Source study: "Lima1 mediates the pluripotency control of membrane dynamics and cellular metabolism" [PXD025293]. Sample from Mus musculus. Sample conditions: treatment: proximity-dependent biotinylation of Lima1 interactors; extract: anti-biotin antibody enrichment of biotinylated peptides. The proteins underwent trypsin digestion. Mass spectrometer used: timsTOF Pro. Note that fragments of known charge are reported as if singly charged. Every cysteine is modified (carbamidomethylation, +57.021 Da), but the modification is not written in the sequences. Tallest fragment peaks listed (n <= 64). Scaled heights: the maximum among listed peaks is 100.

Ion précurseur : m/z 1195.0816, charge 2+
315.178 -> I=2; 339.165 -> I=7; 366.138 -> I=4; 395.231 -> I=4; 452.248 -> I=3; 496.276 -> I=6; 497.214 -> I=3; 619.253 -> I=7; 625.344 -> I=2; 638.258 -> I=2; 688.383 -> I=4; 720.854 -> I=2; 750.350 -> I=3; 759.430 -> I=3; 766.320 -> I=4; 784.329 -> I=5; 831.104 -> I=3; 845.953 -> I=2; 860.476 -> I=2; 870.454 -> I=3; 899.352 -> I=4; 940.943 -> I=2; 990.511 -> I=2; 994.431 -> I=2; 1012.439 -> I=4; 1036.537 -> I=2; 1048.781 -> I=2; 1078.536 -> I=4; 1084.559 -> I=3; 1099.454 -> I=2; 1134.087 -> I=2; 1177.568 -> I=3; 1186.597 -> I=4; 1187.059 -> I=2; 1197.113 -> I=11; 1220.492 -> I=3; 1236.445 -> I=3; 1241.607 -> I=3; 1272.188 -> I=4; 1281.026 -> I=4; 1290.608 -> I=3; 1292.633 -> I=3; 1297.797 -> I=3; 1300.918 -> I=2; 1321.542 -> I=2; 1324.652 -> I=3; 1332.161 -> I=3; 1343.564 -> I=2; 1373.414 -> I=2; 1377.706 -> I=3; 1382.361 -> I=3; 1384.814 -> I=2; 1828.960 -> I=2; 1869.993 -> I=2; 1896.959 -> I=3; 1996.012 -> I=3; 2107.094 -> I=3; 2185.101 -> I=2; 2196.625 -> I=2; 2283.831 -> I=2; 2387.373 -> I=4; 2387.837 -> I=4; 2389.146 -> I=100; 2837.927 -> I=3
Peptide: SFESWFDITSLSETAEDIIAK
Conf.: 0.90
Modifications: none
Chemical formula: C108H161N23O38
Calculated mass: 2388.1373 Da
Precursor mass error: +4.8 ppm
Explained intensity: 46%
Bonds covered: 6 of 20
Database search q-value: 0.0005
Protein: Lymphocyte-specific helicase (Hells, Q60848)
Position in protein: 393-413
Species: Mus musculus
Neutral mass: 2388.149 Da
Order not fixed by the main ion series: S1-F6, T9-E13, E16-K21
Peak assignments:
| m/z | ion |
|---|---|
| 688.38 | y_6 |
| 759.43 | y_7 |
| 860.48 | y_8 |
| 1377.71 | y_13 |
| 784.33 | b_6 |
| 899.35 | b_7 |
| 1012.44 | b_8 |
| 619.25 | b_5-18 |
| 766.32 | b_6-18 |
| 994.43 | b_8-18 |
| 2389.15 | p |